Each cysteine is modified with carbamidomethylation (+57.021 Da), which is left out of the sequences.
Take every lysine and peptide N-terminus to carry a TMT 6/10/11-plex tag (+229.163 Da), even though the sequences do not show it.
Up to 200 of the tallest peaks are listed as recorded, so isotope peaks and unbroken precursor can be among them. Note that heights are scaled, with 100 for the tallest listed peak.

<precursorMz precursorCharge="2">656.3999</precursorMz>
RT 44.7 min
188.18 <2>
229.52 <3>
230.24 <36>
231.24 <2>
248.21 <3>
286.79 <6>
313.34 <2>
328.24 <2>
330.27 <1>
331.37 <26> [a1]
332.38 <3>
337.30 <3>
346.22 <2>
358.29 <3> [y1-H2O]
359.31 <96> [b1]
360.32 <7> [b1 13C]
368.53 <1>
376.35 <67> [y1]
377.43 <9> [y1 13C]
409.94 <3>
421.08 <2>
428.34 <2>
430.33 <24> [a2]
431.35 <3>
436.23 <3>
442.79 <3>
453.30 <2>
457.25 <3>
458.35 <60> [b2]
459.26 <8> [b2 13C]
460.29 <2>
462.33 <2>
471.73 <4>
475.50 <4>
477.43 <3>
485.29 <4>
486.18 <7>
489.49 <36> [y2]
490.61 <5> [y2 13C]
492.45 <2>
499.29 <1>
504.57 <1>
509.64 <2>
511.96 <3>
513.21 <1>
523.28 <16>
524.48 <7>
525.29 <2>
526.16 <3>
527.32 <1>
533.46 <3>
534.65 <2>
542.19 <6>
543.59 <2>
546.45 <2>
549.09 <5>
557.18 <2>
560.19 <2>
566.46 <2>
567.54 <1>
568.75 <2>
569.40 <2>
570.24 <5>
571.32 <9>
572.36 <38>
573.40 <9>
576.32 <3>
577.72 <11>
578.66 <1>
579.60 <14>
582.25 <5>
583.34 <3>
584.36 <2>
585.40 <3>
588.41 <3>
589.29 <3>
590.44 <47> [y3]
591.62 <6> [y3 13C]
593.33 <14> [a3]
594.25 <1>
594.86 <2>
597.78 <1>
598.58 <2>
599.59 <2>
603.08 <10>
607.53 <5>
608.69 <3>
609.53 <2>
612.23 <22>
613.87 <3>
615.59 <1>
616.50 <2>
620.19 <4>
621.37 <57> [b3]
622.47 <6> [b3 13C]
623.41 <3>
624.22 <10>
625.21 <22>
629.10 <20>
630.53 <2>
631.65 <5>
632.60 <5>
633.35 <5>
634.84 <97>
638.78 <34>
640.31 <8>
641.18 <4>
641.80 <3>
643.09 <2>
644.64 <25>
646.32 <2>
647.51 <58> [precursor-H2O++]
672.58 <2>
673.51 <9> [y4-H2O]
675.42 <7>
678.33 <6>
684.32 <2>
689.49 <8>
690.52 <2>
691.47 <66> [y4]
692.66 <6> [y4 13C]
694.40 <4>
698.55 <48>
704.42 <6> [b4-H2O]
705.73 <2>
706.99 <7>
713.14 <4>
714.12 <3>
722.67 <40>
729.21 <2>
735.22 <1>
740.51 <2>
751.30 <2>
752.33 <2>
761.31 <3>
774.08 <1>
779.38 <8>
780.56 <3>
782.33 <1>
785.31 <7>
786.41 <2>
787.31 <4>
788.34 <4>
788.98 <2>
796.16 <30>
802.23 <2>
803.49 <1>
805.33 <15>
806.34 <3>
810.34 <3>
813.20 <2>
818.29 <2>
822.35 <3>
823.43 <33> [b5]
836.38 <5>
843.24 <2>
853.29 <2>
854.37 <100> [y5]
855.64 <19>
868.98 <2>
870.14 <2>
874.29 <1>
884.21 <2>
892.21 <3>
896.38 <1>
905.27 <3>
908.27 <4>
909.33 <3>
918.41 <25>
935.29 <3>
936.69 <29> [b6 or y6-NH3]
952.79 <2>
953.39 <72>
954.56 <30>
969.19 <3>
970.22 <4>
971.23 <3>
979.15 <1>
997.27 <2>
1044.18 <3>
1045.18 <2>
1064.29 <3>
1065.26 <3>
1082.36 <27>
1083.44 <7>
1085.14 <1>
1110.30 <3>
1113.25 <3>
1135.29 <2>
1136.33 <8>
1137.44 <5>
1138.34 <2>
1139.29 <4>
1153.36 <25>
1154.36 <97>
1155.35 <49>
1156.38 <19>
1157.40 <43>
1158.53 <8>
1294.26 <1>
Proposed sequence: EVYTTLK
Estimated confidence: almost certain, 99%
Mods: only the fixed ones
Chemical formula: C55[13C]8H104N10[15N]2O17
Mass error: +0.1 ppm
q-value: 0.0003
Protein match: Tyrosine 3-monooxygenase (TH, P07101)
Protein positions: 265-271
Precursor neutral mass: 1310.785 Da
Residues whose order the peaks leave open: none

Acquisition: Sampled organism(s): Homo sapiens. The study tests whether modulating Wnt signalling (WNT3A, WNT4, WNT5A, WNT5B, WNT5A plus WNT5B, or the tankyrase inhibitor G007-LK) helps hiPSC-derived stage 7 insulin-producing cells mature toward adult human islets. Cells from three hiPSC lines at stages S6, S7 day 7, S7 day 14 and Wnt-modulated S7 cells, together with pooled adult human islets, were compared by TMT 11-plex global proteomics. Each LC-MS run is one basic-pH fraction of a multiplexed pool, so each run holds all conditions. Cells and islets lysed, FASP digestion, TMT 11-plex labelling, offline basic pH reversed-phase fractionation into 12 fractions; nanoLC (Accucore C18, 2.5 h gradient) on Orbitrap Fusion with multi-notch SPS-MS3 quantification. Protein digestion was performed with trypsin. Spectra were acquired by CID fragmentation; the instrument was Orbitrap Fusion. Fragments were measured at unit resolution, so match them within 0.5 m/z.